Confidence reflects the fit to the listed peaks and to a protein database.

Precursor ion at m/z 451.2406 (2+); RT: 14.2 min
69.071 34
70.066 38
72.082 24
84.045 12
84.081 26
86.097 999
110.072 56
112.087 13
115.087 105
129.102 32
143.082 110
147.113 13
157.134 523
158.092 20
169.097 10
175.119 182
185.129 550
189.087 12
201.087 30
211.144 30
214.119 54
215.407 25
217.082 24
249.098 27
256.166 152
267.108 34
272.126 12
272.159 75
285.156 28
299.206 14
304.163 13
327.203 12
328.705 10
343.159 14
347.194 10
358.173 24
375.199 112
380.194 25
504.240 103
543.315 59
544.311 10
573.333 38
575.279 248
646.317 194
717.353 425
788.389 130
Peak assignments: immonium E-H2O (84.045), immonium L/I (86.097), immonium R-NH3 (112.087), internal AA-CO (115.087), internal AA (143.082), a2 (157.134), y1-NH3 (158.092), y1 (175.119), b2 (185.129), internal AE (201.087), internal AAA (214.119), b3 (256.166), internal AAE (272.126), internal AAAA (285.156), a4 (299.206), y2 (304.163), b4 (327.203), internal AAAE (343.159), y3-NH3 (358.173), y3 (375.199), y4 (504.240), y5 (575.279), y6 (646.317), y7 (717.353), y8 (788.389)
Proposed peptide: IAAAAEAER 99%
Mods: none
Molecular formula: C37H64N12O14
Monoisotopic mass: 900.4665 Da
Error: +0.2 ppm
Intensity explained: 87%
Bond coverage: 8 of 8
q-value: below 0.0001
Protein match: Band 7 domain-containing protein (FRAAL0512, Q0RTB4)
Order not fixed by the main ion series: none

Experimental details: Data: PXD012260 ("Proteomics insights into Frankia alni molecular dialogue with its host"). Origin (species): Frankia alni ACN14a. Conditions of this sample: strain: ACN14a. Cleaved with trypsin. The instrument was Q Exactive.